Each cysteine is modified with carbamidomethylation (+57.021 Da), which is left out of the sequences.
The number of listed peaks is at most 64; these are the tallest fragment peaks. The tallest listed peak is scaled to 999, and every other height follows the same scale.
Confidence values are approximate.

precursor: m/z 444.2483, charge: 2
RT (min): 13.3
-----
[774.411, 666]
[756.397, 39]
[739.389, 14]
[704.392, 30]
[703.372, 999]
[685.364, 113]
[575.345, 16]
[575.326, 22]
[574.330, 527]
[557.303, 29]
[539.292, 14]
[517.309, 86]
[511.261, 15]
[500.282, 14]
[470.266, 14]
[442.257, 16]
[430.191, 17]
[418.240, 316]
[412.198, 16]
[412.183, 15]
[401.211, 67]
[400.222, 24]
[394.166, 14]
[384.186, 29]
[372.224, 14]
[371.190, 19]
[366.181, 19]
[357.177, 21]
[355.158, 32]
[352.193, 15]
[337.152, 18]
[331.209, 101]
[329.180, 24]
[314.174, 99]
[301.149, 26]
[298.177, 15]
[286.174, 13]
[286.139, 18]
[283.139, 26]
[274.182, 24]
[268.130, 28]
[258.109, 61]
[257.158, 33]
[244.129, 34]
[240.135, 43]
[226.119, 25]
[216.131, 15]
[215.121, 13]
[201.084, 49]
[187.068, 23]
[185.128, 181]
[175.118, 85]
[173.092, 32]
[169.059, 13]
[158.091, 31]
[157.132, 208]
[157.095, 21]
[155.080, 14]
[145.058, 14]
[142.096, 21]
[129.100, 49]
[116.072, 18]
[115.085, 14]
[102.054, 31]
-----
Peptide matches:
#1 IAEGVSGVR	very strong
Molecular formula: C37H66N12O13
Calculated monoisotopic mass: 886.4872 Da
Precursor error: -5.8 ppm
Share of listed intensity explained: 87%
Neutral mass: 886.482 Da
Residues the ladder does not order: none
Identified fragments: imm. E at 102.05; internal GV-CO at 129.10; internal GV at 157.10; a2+ at 157.13; y1-NH3+ at 158.09; y1+ at 175.12; b2+ at 185.13; internal GVS-H2O at 226.12; internal GVS at 244.13; y2-NH3+ at 257.16; internal AEG at 258.11; internal EGV-H2O at 268.13; y2+ at 274.18; internal EGV at 286.14; a3+ at 286.17; internal GVSG at 301.15; b3+ at 314.17; y3+ at 331.21; y7++ at 352.19; internal AEGV at 357.18; b4+ at 371.19; y4-H2O+ at 400.22; y4-NH3+ at 401.21; y4+ at 418.24; b5+ at 470.27; y5-NH3+ at 500.28; y5+ at 517.31; b6-H2O+ at 539.29; b6+ at 557.30; y6+ at 574.33; y7-H2O+ at 685.36; y7+ at 703.37; y8-H2O+ at 756.40; y8+ at 774.41

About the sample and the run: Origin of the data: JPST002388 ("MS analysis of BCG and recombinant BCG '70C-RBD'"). Protease for the digest: trypsin. Instrument: TripleTOF 5600.